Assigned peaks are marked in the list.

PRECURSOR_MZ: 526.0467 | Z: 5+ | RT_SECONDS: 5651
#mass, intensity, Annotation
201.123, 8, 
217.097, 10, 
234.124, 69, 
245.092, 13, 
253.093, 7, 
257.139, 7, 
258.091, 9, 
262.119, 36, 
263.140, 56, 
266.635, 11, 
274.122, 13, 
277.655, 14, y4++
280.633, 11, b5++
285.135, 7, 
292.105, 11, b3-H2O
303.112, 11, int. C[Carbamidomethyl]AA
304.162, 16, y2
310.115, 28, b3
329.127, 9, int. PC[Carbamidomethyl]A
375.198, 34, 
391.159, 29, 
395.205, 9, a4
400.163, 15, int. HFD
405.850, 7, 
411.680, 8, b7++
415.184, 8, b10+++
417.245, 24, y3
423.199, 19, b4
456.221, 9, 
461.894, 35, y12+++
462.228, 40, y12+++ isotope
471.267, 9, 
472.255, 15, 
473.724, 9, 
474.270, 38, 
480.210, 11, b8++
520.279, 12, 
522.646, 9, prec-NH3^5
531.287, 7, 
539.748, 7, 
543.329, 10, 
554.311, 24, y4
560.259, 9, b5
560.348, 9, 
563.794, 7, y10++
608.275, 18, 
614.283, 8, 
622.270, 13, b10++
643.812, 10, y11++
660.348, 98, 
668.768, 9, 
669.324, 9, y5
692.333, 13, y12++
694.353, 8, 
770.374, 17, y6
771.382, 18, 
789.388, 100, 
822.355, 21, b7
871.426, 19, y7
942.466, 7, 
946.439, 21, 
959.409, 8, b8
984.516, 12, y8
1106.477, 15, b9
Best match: HGDIHFDHFHPC[Carbamidomethyl]AALTTDHIER
Confidence: 99%
Next best: -
Mods: carbamidomethylation on C12
Molecular formula: C115H164N36O34S
Cleavages seen: 16 of 21
Protein: Probable ATP-dependent RNA helicase DDX60 (DDX60, Q8IY21)
Species: Homo sapiens
Order not shown by the fragments: H1-D3, F6-D7, E21-R22

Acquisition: The sample comes from Homo sapiens. Experimental condition: material: peripheral blood mononuclear cell nuclear extract; treatment: none (nuclear proteome); extract: nuclear extract, FASP digest; method: label-free, SAX fractionation; fraction: SAX pH 5. Digestion of the proteins employed trypsin. Tandem mass spectra were obtained by HCD.